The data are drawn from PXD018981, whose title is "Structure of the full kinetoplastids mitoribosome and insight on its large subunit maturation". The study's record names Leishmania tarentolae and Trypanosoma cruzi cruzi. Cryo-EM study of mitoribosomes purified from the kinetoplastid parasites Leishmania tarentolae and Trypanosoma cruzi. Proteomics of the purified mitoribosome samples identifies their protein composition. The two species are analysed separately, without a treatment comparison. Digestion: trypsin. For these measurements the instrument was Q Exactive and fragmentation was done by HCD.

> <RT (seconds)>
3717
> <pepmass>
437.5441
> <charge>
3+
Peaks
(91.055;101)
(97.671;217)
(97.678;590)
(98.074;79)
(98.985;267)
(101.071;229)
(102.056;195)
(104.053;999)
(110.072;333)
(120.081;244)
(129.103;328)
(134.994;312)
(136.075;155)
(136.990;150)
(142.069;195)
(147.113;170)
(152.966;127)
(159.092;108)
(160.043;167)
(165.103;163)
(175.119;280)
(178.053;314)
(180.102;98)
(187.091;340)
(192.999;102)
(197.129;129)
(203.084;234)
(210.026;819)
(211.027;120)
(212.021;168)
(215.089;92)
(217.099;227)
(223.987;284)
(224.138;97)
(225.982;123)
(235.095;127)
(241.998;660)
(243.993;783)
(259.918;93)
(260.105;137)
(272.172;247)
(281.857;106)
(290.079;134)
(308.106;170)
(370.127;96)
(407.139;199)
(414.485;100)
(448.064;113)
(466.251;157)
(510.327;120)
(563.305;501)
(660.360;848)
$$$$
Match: M[Oxidation]MQLMPPGHPR, possible; MM[Oxidation]QLMPPGHPR, unlikely; MMQLM[Oxidation]PPGHPR, unlikely
Source protein: Small ribosomal subunit protein mS29 (LtaPh_1200400, A0A640KGW8); Location: 99-109; Species: Leishmania tarentolae; Observed mass: 1309.610 Da
Ions assigned (best match): 175.12: y1 | 272.17: y2 | 466.25: y4 | 563.31: y5 | 660.36: y6 | 407.14: b3 | 101.07: immonium Q | 104.05: immonium M | 110.07: immonium H